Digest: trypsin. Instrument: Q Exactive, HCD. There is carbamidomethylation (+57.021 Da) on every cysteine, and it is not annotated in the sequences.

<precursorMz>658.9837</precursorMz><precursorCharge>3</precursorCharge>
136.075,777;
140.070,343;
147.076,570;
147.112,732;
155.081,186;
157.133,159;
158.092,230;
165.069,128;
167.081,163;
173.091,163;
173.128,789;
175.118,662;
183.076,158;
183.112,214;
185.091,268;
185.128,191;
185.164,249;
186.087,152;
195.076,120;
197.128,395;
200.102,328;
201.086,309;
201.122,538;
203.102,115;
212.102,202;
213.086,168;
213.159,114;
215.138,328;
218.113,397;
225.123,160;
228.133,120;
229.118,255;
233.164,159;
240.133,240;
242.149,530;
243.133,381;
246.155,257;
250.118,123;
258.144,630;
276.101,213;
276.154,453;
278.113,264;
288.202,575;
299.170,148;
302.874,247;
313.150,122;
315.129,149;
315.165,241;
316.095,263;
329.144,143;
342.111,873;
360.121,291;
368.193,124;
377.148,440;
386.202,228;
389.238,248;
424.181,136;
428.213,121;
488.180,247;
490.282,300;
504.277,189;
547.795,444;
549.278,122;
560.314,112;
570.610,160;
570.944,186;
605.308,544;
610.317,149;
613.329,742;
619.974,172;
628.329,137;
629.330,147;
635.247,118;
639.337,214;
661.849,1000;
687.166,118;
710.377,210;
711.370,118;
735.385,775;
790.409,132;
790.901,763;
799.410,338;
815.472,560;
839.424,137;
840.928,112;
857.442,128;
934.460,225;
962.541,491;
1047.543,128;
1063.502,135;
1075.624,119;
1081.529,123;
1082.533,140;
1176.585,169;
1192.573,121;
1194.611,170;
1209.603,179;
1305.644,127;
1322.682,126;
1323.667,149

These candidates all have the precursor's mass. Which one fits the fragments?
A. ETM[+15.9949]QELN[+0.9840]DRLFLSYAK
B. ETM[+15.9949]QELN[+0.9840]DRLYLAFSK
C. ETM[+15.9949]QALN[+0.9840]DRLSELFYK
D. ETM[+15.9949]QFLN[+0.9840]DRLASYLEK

The answer is ETM[+15.9949]QFLN[+0.9840]DRLASYLEK, option D. Ion types: b and y; matched: 3 for A, 3 for B, 3 for C and 13 for D.

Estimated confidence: near certain
Fragment assignments:
661.849,y11++
136.075,imm Y
735.385,y12++
790.901,y13-NH3++
147.112,y1
258.144,y2-H2O
605.308,y10++
962.541,y8-NH3
276.154,y2
547.795,y9++
377.148,int TM[+15.9949]Q
799.410,y13++
490.282,y8++
360.121,b3-H2O
389.238,y3
488.180,b4-H2O
639.337,y5
710.377,y6
1209.603,y10
213.086,b2-H2O
790.409,y13-H2O++
1322.682,y11
1192.573,y10-NH3
635.247,b5-H2O
203.102,a2